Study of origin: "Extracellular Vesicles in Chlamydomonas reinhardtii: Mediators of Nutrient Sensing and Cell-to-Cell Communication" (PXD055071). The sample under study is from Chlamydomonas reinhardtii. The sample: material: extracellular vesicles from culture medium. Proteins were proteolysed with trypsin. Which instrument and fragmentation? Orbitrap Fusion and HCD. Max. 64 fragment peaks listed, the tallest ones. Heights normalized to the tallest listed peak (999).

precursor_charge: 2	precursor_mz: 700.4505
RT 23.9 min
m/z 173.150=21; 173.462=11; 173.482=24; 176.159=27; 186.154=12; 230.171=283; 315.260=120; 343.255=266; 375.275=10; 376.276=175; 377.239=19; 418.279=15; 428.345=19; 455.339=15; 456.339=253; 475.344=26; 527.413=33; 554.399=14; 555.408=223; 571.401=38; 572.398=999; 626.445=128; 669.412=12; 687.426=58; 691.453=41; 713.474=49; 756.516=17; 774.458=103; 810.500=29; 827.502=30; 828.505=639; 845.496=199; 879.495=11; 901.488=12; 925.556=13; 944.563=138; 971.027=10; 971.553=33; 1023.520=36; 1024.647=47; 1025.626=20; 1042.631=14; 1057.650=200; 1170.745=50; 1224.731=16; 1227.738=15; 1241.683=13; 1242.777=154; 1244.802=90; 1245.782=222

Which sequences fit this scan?
(tmt)-ILVASDPVK(tmt)
Match confidence: 99%
Other candidates: none

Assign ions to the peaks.
572.398 → y3
828.505 → b6
230.171 → whole tag
343.255 → b1
456.339 → b2
555.408 → b3
1057.650 → y8
845.496 → y6
376.276 → y1
944.563 → y7
626.445 → b4
315.260 → a1
774.458 → y5
687.426 → y4
713.474 → b5
691.453 → prec-H2O^2
527.413 → a3
810.500 → b6-H2O
475.344 → y2
428.345 → a2
925.556 → b7
669.412 → y4-H2O